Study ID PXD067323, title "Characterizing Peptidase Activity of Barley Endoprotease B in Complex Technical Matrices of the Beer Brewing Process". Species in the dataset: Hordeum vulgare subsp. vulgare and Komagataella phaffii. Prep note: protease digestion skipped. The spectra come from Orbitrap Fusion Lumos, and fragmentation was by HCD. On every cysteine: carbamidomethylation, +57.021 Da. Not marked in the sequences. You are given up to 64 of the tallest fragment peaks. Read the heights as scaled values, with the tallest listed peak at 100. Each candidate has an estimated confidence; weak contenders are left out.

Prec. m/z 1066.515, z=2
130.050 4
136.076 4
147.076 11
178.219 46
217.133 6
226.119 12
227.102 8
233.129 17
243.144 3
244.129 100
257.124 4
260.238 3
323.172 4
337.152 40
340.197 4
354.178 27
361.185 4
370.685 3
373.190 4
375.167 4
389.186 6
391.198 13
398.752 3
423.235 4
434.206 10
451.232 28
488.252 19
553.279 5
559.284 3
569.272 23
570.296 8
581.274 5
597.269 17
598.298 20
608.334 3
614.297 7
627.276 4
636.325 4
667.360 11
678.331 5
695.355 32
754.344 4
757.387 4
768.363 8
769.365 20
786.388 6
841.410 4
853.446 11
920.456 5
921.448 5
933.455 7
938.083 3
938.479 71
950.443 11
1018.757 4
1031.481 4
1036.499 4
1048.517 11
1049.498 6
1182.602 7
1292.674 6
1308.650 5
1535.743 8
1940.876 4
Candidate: [-17.0265]-QPQPYPQQPFPPQQPFPQ
Confidence: near certain, 99%
PTMs: cyclisation to pyroglutamate on the N-terminus
Formula: C102H138N24O27
Cleavages seen: 10 of 17
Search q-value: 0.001
Precursor neutral mass: 2131.015 Da
Order not shown by the fragments: Q1-Q3, P6-Q8, P9-F10, P12-Q14
Explained peaks: 147.076 y1; 244.129 y2; 391.198 y3; 488.252 y4; 841.410 y7; 938.479 y8; 1182.602 y10; 1535.743 y13; 337.152 b3; 434.206 b4; 597.269 b5; 950.443 b8; 130.050 y1-NH3; 226.119 y2-H2O; 227.102 y2-NH3; 373.190 y3-H2O; 921.448 y8-NH3; 569.272 a5; 257.124 QQ internal; 323.172 PQP internal; 354.178 PQQ internal; 389.186 QPY internal; 451.232 PQQP internal; 598.298 PQQPF internal; 614.297 PYPQQ internal; 695.355 PQQPFP internal; 136.076 imm(Y)